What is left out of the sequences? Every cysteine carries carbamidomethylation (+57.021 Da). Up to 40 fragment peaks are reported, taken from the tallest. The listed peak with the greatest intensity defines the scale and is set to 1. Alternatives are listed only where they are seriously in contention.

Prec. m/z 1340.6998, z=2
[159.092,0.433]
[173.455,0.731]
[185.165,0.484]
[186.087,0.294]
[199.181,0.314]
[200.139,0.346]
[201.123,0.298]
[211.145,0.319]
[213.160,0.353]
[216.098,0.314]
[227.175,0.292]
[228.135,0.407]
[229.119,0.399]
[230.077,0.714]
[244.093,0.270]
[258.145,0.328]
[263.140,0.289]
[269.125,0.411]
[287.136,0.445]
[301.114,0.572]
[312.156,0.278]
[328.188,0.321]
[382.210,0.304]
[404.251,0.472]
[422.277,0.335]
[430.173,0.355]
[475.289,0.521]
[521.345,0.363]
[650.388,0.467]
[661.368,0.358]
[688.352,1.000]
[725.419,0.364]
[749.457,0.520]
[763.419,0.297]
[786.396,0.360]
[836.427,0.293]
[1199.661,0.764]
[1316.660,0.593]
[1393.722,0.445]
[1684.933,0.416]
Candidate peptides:
  LVANTLMNDTTLTEDEAVVEVFKK	90%
Modifications: none
Molecular formula: C117H194N28O41S
Theoretical neutral mass: 2679.3677 Da
Share of listed intensity explained: 25%
Backbone bonds with an ion: 6 of 23
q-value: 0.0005
Protein: DNA-directed RNA polymerase subunit beta (rpoB, Q8RHI6)
Residues: 302-325
Organism: Fusobacterium nucleatum
Fragment ions: [(185.17, "a_2"), (213.16, "b_2"), (269.13, "int(ANT-H2O)"), (287.14, "int(ANT)"), (328.19, "int(VVE)"), (422.28, "y_3"), (521.35, "y_4"), (650.39, "y_5"), (749.46, "y_6"), (1393.72, "y_12")]

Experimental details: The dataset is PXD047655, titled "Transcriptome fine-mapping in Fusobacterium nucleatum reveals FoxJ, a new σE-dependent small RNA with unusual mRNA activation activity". Source organism: Fusobacterium nucleatum subsp. nucleatum ATCC 23726. Conditions of this sample: strain: ATCC 23726; material: cells; genome: NZ_CP028109.1. Proteolytic enzyme: trypsin. MS2 spectra: HCD, acquired on Orbitrap Fusion.